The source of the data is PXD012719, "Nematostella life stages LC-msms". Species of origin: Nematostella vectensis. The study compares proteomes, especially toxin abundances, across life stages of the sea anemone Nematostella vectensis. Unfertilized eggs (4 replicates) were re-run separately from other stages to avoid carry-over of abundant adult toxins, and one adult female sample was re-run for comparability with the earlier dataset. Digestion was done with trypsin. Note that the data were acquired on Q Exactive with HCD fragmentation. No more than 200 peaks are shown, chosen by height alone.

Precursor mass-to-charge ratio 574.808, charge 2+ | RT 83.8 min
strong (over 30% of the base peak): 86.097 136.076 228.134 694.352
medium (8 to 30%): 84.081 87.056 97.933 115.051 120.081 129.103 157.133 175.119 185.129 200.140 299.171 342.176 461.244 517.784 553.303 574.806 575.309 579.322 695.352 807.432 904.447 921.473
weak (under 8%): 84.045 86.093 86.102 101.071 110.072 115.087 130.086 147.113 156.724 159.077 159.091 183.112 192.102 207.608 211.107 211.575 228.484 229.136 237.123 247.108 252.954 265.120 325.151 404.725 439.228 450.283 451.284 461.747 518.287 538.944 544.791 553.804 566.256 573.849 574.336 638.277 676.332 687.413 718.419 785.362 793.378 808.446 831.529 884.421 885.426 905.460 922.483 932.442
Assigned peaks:
mz,ion
147.113,y1
450.283,y3
579.322,y4
694.352,y5
807.432,y6
921.473,y7
461.244,y7^2+
517.784,y8^2+
115.051,b1
228.134,b2
342.176,b3
129.103,y1-H2O
130.086,y1-NH3
676.332,y5-H2O
904.447,y7-NH3
325.151,b3-NH3
87.056,a1
200.140,a2
574.806,prec^2+
84.045,imm. E-H2O
84.081,imm. K-NH3
86.097,imm. L/I
120.081,imm. F
229.136,b2 13C
461.747,y7^2+ 13C
518.287,y8^2+ 13C
695.352,y5 13C
922.483,y7 13C
Leading candidate: [Carbamyl]-ALNIDEFRK
Confidence: moderate, 80%
Neutral mass: 1147.601 Da